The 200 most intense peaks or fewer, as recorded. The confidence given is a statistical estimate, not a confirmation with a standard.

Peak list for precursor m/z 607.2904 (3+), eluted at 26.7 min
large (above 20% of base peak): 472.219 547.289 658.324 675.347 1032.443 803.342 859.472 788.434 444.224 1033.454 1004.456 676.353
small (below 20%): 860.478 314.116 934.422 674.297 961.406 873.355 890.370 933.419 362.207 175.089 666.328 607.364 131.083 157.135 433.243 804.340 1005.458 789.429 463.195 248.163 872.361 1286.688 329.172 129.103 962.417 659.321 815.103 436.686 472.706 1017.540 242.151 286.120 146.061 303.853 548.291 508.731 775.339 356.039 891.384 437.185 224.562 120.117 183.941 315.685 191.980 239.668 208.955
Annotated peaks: [(248.163, "y(2)"), (362.207, "y(3)"), (433.243, "y(4)"), (547.289, "y(5)"), (675.347, "y(6)"), (788.434, "y(7)"), (859.472, "y(8)"), (1017.540, "y(10)"), (472.219, "b(4)"), (674.297, "b(5)"), (803.342, "b(6)"), (890.370, "b(7)"), (961.406, "b(8)"), (1032.443, "b(9)"), (129.103, "y(1)-H2O"), (658.324, "y(6)-NH3"), (329.172, "y(6)-H2O++"), (666.328, "y(12)-NH3++"), (872.361, "b(7)-H2O"), (873.355, "b(7)-NH3"), (436.686, "b(7)-H2O++"), (444.224, "a(4)"), (775.339, "a(6)"), (933.419, "a(8)"), (1004.456, "a(9)"), (242.151, "int LQ"), (437.185, "b(7)-H2O++ 13C"), (548.291, "y(5) 13C"), (659.321, "y(6)-NH3 13C"), (676.353, "y(6) 13C"), (804.340, "b(6) 13C"), (860.478, "y(8) 13C"), (962.417, "b(8) 13C"), (1005.458, "a(9) 13C"), (1033.454, "b(9) 13C")]
Interpretation: GREEW(+15.99)ESAALQNANTK, 90%
Modified residues: oxidation on W5 | Monoisotopic mass: 1818.8497 Da | Precursor error: -0.2 ppm | Explained intensity: 75% | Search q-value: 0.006 | Measured neutral mass: 1818.849 Da | Residues whose order the peaks leave open: G1-E4, T15-K16

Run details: The digesting enzyme was trypsin. Acquisition details: instrument Orbitrap Exploris 480, fragmentation HCD.